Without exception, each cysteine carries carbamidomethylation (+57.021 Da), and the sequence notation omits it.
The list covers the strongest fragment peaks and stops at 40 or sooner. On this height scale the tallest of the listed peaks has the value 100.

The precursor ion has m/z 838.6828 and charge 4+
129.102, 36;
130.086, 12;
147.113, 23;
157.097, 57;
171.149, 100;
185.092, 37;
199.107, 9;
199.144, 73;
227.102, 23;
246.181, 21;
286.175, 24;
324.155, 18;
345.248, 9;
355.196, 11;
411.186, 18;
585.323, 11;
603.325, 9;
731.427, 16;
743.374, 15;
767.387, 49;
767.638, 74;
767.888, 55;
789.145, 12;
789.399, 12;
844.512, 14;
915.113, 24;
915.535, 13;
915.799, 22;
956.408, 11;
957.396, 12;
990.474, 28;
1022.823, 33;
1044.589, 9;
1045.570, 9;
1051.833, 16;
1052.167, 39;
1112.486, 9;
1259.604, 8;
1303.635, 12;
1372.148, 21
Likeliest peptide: VVSPPEPEKEEAAKEEATKEEEAIKEEVVK (fairly confident, 90%)
Modifications: none | Elemental formula: C145H239N35O55 | Theoretical neutral mass: 3350.6981 Da | Cleavages seen: 8 of 29 | Protein: Cell cycle and apoptosis regulator protein 2 (CCAR2, Q8N163) | Protein positions: 567-596 | Protein's organism: Homo sapiens | Neutral mass: 3350.702 Da | Order not fixed by the main ion series: P4-E21, E22-A23, K25-E27
Fragment annotation:
ion	m/z
y1-18	129.102
y1-17	130.086
y1	147.113
a2	171.149
b2	199.144
y2	246.181
b3	286.175
PPE internal	324.155
y3	345.248
PEK internal	355.196
SPPE internal	411.186
y5-18	585.323
y6	731.427
y27^4	767.387
y27^4 M+1	767.638
y27^4 M+2	767.888
y28^4	789.145
y28^4 M+1	789.399
y7	844.512
y9	1044.589

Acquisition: Sample origin: Homo sapiens. Protease: trypsin. These are HCD spectra.